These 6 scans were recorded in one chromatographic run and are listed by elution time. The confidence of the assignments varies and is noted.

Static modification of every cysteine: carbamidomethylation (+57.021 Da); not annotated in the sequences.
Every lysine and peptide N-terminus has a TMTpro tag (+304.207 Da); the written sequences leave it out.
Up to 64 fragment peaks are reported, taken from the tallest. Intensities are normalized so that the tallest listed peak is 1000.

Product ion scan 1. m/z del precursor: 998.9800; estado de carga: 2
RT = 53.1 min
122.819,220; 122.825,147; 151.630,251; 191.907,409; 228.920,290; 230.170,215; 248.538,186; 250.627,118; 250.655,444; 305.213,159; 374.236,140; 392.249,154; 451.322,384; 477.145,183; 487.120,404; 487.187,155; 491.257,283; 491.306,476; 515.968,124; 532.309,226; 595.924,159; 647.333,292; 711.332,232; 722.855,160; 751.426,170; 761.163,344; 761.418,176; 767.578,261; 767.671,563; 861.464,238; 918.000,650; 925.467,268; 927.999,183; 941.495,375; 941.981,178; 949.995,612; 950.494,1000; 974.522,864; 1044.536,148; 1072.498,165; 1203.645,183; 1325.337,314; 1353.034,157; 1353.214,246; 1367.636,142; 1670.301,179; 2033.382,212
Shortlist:
1. SGM[+15.9949]DLTPGS[+79.9663]DNAK 0.90
PTMs: oxidation on M3 and phosphorylation on S9
Organism: Mus musculus
Peak identities: 305.213 is cleaved tag, 392.249 is b1, 451.322 is y1, 532.309 is b3-CH4SO, 647.333 is b4-CH4SO, 711.332 is b4, 751.426 is y4, 861.464 is b6-CH4SO, 925.467 is b6, 949.995 is precursor-H3PO4^2, 950.494 is precursor-H3PO4^2 13C, 974.522 is y7-H3PO4, 1072.498 is y7

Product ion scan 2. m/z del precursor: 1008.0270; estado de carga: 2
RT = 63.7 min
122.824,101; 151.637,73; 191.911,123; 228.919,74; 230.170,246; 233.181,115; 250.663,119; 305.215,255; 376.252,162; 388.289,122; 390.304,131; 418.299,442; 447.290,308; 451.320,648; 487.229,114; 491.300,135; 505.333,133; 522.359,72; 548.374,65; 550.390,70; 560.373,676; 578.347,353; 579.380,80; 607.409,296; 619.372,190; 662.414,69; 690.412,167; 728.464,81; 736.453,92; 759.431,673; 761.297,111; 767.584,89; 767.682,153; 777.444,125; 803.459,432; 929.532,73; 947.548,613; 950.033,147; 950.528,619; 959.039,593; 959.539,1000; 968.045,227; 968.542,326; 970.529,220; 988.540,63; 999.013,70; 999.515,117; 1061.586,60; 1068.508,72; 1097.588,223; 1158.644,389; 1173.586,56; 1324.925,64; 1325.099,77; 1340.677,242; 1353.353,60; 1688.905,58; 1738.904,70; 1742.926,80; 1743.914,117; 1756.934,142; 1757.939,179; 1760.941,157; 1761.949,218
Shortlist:
1. LSNAS[+79.9663]PNPNEGVK 0.99
PTMs: phosphorylation on S5
Organism: Mus musculus
Peak identities: 305.215 is cleaved tag, 390.304 is a1, 418.299 is b1, 451.320 is y1, 505.333 is b2, 550.390 is y2, 607.409 is y3, 619.372 is b3, 662.414 is a4, 690.412 is b4, 736.453 is y4, 759.431 is b5-H3PO4, 929.532 is y6-H2O, 947.548 is y6, 959.039 is precursor-H3PO4^2, 959.539 is precursor-H3PO4^2 13C, 970.529 is b7-H3PO4, 999.013 is precursor-H2O^2, 999.515 is precursor-NH3^2, 1061.586 is y7, 1068.508 is b7, 1158.644 is y8

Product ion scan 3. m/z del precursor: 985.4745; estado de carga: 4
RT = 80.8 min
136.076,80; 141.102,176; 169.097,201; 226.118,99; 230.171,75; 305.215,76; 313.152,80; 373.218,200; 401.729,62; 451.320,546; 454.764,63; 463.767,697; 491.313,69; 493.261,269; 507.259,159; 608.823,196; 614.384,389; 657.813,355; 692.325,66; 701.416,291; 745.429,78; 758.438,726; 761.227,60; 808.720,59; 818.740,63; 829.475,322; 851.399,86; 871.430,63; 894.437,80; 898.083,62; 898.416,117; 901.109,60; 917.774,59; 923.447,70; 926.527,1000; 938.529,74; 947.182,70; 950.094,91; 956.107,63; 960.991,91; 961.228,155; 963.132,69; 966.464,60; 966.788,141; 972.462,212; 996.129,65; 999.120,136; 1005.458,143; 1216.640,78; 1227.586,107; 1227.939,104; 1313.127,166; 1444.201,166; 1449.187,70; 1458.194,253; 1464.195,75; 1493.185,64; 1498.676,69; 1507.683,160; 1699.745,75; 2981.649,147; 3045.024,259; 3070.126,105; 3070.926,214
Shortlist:
1. TRNS[+79.9663]GIWDSPELDRNPAEEASSSEPAGSYK 0.45
2. T[+79.9663]RNSGIWDSPELDRNPAEEASSSEPAGSYK 0.40
Organism: Mus musculus
Peak identities for the first candidate: 136.076 is imm(Y), 141.102 is internal PA-CO, 169.097 is internal PA, 226.118 is internal PAG, 305.215 is cleaved tag, 313.152 is internal PAGS, 373.218 is b4-H3PO4^2, 401.729 is b5-H3PO4^2, 451.320 is y1, 454.764 is y6-H2O^2, 463.767 is y6^2, 507.259 is b6^2, 608.823 is b8-H3PO4^2, 614.384 is y2, 657.813 is b8^2, 692.325 is b9-H2O^2, 701.416 is y3, 745.429 is b4-H3PO4, 758.438 is y4, 829.475 is y5, 851.399 is b19^3, 926.527 is y6, 1216.640 is b8-H3PO4, 1313.127 is y22^2, 1458.194 is b24-H3PO4^2

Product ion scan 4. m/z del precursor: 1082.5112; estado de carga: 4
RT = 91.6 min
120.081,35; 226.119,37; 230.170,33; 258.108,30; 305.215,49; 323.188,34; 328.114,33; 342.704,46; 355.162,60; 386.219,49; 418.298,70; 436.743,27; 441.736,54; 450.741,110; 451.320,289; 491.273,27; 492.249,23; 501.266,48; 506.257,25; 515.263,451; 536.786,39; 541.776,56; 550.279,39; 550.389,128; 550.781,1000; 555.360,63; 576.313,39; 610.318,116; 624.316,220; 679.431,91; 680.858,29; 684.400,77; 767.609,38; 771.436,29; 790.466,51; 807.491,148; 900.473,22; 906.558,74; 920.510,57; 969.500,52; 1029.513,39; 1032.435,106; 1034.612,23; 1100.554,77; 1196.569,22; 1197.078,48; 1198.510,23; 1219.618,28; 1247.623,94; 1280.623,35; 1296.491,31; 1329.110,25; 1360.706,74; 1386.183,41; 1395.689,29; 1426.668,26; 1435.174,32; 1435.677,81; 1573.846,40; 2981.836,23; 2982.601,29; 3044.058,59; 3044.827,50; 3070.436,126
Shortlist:
1. LHESEEAFIPDDSSQYRT[+79.9663]PS[+79.9663]PGEQQQVQEVK 0.40
2. LHESEEAFIPDDS[+79.9663]SQYRTPS[+79.9663]PGEQQQVQEVK 0.25
3. LHESEEAFIPDDSS[+79.9663]QYRTPS[+79.9663]PGEQQQVQEVK 0.20
Organism: Mus musculus
Peak identities for the first candidate: 120.081 is imm(F), 258.108 is internal EQ, 305.215 is cleaved tag, 328.114 is internal PDD, 342.704 is b3^2, 386.219 is b4^2, 418.298 is b1, 441.736 is b5-H2O^2, 450.741 is b5^2, 451.320 is y1, 506.257 is b6-H2O^2, 515.263 is b6^2, 541.776 is b7-H2O^2, 550.389 is y2, 550.781 is b7^2, 555.360 is b2, 624.316 is b8^2, 679.431 is y3, 680.858 is b9^2, 684.400 is b3, 771.436 is b4, 790.466 is y4-NH3, 807.491 is y4, 900.473 is b5, 906.558 is y5, 1029.513 is b6, 1034.612 is y6, 1100.554 is b7, 1196.569 is b18-H3PO4^2, 1197.078 is b18-H3PO4^2 13C, 1247.623 is b8, 1360.706 is b9, 1435.174 is y22-H3PO4^2, 1435.677 is y22-H3PO4^2 13C, 1573.846 is y11

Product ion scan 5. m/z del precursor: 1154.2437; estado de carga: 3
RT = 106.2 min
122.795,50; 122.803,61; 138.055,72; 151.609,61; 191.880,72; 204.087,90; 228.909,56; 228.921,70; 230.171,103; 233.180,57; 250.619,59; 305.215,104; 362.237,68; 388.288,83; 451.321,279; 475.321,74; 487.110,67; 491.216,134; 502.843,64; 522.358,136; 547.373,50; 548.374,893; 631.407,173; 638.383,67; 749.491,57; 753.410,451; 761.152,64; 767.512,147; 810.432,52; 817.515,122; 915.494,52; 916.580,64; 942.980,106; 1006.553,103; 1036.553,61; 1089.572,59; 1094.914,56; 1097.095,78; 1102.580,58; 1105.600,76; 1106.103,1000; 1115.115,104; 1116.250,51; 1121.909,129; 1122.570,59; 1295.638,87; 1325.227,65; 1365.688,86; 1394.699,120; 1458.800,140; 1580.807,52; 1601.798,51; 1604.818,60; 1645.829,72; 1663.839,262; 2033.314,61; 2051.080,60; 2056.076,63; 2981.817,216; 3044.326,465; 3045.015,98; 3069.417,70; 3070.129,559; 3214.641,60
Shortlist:
1. DIKFDDS[+79.9663]DTEQIAEEGDDNLAK 0.65
2. DIKFDDSDT[+79.9663]EQIAEEGDDNLAK 0.25
Organism: Mus musculus
Peak identities for the first candidate: 305.215 is cleaved tag, 451.321 is y1, 522.358 is y2, 749.491 is y4, 942.980 is b11-H3PO4^2, 1365.688 is y10

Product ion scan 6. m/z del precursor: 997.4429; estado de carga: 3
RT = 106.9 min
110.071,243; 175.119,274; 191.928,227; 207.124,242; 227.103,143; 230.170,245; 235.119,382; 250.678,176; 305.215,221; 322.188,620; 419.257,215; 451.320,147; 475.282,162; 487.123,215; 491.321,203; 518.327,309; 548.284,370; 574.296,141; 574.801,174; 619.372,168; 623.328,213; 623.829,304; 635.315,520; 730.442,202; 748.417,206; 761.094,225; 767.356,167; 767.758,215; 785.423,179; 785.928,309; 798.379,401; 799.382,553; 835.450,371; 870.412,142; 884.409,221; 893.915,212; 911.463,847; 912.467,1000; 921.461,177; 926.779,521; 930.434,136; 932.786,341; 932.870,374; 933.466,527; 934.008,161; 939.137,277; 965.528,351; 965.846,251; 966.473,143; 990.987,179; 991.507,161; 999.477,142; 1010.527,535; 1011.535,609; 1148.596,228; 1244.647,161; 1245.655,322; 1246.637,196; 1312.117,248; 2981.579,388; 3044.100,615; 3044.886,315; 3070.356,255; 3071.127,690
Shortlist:
1. NVTESS[+79.9663]SFS[+79.9663]GGDNPHVLYSPEFR 0.45
2. NVTESSS[+79.9663]FS[+79.9663]GGDNPHVLYSPEFR 0.45
3. NVTESS[+79.9663]S[+79.9663]FSGGDNPHVLYSPEFR 0.05
Organism: Mus musculus
Peak identities for the first candidate: 110.071 is imm(H), 175.119 is y1, 305.215 is cleaved tag, 322.188 is y2, 419.257 is b1, 518.327 is b2, 548.284 is y4, 574.296 is y9^2, 574.801 is y9^2 13C, 619.372 is b3, 635.315 is y5, 748.417 is b4, 798.379 is y6, 835.450 is b5, 911.463 is y7, 991.507 is b7-H3PO4, 1010.527 is y8, 1011.535 is y8 13C, 1244.647 is y10

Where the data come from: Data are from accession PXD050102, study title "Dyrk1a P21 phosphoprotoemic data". This one is from Mus musculus. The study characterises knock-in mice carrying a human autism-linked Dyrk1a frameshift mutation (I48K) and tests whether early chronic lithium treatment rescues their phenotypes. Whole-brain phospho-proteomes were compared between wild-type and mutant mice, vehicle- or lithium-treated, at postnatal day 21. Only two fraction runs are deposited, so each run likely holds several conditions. The sample: material: whole brain; time: postnatal day 21; extract: phosphopeptide immunoaffinity enrichment. The protease used was trypsin. Peptides were fragmented with HCD and the spectra were recorded on Orbitrap Fusion.